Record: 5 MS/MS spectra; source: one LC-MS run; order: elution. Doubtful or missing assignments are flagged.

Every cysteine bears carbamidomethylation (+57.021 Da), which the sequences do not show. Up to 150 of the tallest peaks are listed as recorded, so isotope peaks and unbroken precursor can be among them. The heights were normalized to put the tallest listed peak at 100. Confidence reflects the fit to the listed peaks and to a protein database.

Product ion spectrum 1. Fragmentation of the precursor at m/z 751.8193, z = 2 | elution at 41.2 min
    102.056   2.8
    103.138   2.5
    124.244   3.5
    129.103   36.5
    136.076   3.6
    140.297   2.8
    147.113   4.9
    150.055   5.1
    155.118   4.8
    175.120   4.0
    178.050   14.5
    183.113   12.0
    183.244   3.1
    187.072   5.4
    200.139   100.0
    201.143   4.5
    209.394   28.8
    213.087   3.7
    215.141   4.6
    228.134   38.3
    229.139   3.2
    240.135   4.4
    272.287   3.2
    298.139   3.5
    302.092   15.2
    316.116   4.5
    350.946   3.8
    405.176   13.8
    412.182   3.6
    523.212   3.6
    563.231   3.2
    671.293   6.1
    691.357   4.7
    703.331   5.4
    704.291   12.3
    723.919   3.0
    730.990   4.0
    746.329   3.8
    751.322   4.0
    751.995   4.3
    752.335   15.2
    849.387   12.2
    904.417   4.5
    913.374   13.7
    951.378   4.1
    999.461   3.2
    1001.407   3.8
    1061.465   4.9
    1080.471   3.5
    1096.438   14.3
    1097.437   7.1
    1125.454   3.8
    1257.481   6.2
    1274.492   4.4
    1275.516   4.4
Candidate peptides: not identified
Measured neutral mass: 1501.624 Da

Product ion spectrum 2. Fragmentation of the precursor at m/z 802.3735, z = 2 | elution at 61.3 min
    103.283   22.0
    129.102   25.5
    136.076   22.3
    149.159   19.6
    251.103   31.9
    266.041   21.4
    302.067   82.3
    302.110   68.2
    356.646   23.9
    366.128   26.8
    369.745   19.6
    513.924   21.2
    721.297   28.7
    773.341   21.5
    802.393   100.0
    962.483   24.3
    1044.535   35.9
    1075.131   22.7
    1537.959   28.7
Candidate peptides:
1) SYDYLDLSKQDEK | 65%
Measured neutral mass: 1602.732 Da
Peak assignments: [(129.102, "y(1)-H2O"), (136.076, "Imm-Y"), (251.103, "b(2)"), (366.128, "b(3)"), (962.483, "y(8)")]

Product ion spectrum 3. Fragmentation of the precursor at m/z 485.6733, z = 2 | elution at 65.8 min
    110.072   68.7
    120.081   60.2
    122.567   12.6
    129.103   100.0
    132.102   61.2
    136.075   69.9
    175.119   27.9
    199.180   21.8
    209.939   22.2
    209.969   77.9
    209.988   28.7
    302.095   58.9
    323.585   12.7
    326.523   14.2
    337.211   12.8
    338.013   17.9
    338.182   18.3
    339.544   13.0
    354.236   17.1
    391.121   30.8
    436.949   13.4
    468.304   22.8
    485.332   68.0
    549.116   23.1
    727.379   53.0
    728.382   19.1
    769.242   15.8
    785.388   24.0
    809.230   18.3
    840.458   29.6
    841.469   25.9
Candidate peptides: no reliable match
Measured neutral mass: 969.332 Da

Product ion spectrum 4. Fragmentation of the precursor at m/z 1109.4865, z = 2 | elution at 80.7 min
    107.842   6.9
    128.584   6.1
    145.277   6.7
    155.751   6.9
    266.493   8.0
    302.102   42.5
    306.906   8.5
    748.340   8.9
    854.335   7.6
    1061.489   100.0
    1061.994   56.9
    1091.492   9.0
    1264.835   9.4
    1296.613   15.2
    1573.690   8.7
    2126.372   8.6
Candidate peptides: unidentified
Measured neutral mass: 2216.958 Da

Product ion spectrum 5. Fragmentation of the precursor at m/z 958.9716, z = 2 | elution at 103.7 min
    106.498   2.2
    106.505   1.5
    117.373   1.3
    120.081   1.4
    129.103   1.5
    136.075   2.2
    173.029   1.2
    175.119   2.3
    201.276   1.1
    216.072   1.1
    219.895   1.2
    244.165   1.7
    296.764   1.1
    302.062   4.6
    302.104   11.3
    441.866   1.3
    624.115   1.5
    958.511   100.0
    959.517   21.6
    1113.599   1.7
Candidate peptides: no reliable match
Measured neutral mass: 1915.929 Da

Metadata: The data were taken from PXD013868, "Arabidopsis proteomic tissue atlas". The sample was prepared from Arabidopsis thaliana. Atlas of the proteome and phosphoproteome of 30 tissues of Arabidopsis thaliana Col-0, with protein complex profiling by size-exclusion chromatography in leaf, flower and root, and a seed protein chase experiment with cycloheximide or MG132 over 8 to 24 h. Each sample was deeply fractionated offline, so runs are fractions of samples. Experimental condition: strain: Columbia-0; genotype: wild type. Protease used: trypsin. Measured on Q Exactive HF (HCD).